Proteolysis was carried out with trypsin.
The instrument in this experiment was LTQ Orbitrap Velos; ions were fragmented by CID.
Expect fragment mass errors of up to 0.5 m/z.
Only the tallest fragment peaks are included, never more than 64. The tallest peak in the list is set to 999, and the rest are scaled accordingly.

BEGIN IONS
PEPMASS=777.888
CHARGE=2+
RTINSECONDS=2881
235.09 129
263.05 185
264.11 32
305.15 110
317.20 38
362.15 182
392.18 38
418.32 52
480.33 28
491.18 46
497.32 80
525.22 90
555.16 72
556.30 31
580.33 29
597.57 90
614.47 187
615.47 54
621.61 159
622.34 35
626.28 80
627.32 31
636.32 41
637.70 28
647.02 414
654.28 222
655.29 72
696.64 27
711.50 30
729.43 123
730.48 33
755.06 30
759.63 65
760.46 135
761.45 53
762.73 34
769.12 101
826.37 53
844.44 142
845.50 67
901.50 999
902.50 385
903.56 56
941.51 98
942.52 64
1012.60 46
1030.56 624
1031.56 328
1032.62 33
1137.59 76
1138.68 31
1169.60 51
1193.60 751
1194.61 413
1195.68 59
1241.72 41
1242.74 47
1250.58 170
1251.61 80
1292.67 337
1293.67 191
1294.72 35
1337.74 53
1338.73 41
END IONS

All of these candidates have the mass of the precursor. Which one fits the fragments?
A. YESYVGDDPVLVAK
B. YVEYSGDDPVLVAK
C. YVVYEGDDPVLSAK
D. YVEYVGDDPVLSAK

C
b and y ions that find a matching peak: 5 for A, 9 for B, 22 for C and 19 for D.

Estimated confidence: 0.99
Annotation: 235.09 a2, 263.05 b2, 305.15 y3, 362.15 b3, 418.32 y4, 497.32 a4, 525.22 b4, 597.57 y11^2, 614.47 y6, 615.47 y6 isotope, 626.28 a5, 636.32 b5-H2O, 647.02 y12^2, 654.28 b5, 655.29 b5 isotope, 729.43 y7, 730.48 y7 isotope, 769.12 p-H2O^2, 826.37 b7, 844.44 y8, 845.50 y8 isotope, 901.50 y9, 902.50 y9 isotope, 941.51 b8, 942.52 b8 isotope, 1012.60 y10-H2O, 1030.56 y10, 1031.56 y10 isotope, 1137.59 b10, 1138.68 b10 isotope, 1193.60 y11, 1194.61 y11 isotope, 1250.58 b11, 1251.61 b11 isotope, 1292.67 y12, 1293.67 y12 isotope, 1337.74 b12, 1338.73 b12 isotope